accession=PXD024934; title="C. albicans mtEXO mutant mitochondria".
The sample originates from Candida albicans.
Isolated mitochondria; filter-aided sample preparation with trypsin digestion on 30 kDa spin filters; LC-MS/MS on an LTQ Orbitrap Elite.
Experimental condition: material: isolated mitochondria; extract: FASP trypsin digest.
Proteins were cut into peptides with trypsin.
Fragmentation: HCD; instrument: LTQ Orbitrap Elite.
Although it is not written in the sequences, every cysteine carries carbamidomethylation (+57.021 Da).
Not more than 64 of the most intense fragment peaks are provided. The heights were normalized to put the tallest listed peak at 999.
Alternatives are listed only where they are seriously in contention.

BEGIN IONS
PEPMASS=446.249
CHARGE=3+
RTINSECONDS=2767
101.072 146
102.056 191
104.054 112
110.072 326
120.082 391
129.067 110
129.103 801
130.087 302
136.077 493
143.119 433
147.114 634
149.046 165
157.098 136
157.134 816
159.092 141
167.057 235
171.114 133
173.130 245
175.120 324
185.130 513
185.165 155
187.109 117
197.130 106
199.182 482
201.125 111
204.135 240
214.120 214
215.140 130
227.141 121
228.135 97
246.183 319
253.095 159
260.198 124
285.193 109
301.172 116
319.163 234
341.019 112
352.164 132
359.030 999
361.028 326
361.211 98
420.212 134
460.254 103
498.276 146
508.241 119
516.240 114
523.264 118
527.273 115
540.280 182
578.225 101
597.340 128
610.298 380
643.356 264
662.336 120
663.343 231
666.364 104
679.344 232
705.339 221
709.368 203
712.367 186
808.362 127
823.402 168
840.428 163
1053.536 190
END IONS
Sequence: IAVGGVQDVHDVK
Match confidence: confident, 99%
Elemental formula: C58H97N17O19
Bonds covered: 9 of 12
Source protein: Lon protease homolog, mitochondrial (PIM1, Q5A6N1)
Protein positions: 572-584
Measured neutral mass: 1335.725 Da
Residues the ladder does not order: I1-A2, G4-V6
Matched peaks:
101.072	immonium Q
110.072	immonium H
129.103	y1-H2O
130.087	y1-NH3
147.114	y1
157.134	a2
185.130	b2
214.120	int VGG
228.135	int AVG
246.183	y2
352.164	int DVH
361.211	y3
498.276	y4
527.273	y10++
597.340	y5
712.367	y6
823.402	y7-NH3
840.428	y7
1053.536	y10